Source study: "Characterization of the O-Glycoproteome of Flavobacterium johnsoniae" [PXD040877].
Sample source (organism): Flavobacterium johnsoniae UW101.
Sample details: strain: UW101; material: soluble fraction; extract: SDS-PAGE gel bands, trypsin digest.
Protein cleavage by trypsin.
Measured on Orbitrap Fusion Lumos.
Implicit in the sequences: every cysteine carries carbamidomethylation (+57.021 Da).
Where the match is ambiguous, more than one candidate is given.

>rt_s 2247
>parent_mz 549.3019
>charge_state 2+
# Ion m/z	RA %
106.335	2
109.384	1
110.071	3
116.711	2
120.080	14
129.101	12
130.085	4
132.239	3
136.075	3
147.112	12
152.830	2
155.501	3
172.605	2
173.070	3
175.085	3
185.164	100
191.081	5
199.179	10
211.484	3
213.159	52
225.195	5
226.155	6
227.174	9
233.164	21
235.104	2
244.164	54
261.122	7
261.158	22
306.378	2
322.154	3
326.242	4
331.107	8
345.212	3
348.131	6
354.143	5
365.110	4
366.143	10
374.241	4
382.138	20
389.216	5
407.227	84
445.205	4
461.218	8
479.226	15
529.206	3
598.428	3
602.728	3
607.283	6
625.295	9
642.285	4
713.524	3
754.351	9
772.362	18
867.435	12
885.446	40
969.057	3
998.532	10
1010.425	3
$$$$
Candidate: VLLFW[Dioxidation]YPK - fairly high
Mods: dioxidation on W5; Chemical formula: C57H80N10O12; Calculated mass: 1096.5957 Da; Error: -5.9 ppm; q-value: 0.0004; Protein match: Thioredoxin peroxidase (Fjoh_2117, A5FI28); Location: 38-45
Annotated peaks:
120.08 → immonium F
129.10 → y1-18
130.09 → y1-17
136.08 → immonium Y
147.11 → y1
185.16 → a2
199.18 → int(LL-28)
213.16 → b2
226.16 → y2-18
227.17 → int(LL)
233.16 → int(LF-28)
244.16 → y2
261.12 → int(YP)
261.16 → int(LF)
326.24 → b3
354.14 → int(W[Dioxidation]Y-28)
366.14 → int(FW[Dioxidation])
374.24 → int(LLF)
382.14 → int(W[Dioxidation]Y)
389.22 → y3-18
407.23 → y3
479.23 → int(LFW[Dioxidation])
529.21 → int(FW[Dioxidation]Y)
607.28 → y4-18
625.30 → y4
642.29 → int(LFW[Dioxidation]Y)
772.36 → y5
885.45 → y6
998.53 → y7